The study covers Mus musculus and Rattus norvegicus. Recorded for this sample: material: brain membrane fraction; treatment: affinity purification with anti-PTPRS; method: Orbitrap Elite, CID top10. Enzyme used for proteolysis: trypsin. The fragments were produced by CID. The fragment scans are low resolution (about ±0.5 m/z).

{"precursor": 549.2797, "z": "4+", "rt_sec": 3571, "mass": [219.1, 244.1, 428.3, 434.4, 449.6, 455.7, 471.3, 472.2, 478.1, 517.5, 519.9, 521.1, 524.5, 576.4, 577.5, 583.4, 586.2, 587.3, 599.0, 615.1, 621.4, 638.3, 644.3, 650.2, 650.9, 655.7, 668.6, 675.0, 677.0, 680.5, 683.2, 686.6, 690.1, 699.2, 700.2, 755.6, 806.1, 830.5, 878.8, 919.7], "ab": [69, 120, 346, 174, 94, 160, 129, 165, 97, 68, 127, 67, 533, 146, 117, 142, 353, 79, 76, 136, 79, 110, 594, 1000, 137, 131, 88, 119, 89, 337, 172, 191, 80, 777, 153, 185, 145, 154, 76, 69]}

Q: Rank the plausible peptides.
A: M[Oxidation]VSLHTLSLDHNMIDNIPK 98%

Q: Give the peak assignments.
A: 244.1 y2, 471.3 y4, 586.2 y5, 830.5 y7, 599.0 y10^2, 655.7 y11^2, 755.6 y13^2, 806.1 y14^2, 583.4 y15^3, 650.2 y17^3, 455.7 b12^3, 919.7 b16^2, 219.1 a2, 683.2 b12^2 or y18^3, 699.2 y6 or y12^2, 587.3 y5+i

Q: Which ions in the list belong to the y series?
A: y2, y4, y5, y7, y10, y11, y13, y14, y15 and y17.

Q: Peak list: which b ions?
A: b12 and b16.

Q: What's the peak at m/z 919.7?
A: The peak at m/z 919.7 belongs to b16^2, i.e. the first 16 residues (MVSLHTLSLDHNMIDN), charge 2+.

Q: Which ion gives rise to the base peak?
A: Peak m/z 650.2 -> y17^3: the last 17 residues (SLHTLSLDHNMIDNIPK), charge 3+.